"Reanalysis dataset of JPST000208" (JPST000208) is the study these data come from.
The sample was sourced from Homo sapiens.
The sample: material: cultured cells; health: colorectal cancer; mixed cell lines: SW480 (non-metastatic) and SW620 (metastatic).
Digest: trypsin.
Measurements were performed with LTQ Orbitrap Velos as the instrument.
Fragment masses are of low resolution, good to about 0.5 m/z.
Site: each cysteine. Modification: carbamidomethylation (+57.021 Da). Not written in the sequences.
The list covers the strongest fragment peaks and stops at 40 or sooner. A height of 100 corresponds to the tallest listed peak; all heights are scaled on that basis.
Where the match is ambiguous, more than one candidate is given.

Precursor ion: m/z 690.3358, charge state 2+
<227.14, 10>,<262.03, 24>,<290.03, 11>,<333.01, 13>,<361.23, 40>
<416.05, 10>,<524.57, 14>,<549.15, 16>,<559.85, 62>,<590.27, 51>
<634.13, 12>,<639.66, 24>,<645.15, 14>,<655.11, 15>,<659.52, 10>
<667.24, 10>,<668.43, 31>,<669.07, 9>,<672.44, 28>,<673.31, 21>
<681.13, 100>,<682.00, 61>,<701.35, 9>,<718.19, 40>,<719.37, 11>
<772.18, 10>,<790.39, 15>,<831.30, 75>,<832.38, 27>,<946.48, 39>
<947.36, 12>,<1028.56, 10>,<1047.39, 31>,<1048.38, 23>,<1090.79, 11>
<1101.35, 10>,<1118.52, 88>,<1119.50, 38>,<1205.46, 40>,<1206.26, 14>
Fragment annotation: {"290.03": "y2+", "361.23": "y3+", "590.27": "y5+", "718.19": "y6+", "831.30": "y7+", "946.48": "y8+", "1047.39": "y9+", "524.57": "y9++", "1118.52": "y10+", "559.85": "y10++", "639.66": "y11++", "262.03": "b2+", "333.01": "b3+", "549.15": "b5+", "790.39": "b7+", "1205.46": "b11+", "701.35": "y6-NH3+", "772.18": "b7-H2O+", "416.05": "b4-H2O+ or y7++", "681.13": "precursor-H2O++", "719.37": "y6+ M+1", "832.38": "y7+ M+1", "947.36": "y8+ M+1", "1048.38": "y9+ M+1", "1119.50": "y10+ M+1", "1206.26": "b11+ M+1"}
What it could be:
  TCATDLQTKADR (99%)
Mods: only the fixed ones; Elemental formula: C54H94N18O22S; Share of listed intensity explained: 77%; Cleavages seen: 10 of 11; Protein: 3'(2'),5'-bisphosphate nucleotidase 1 (BPNT1, O95861); Location: 41-52; Taxon: Homo sapiens; Measured neutral mass: 1378.657 Da; Order not shown by the fragments: T8-K9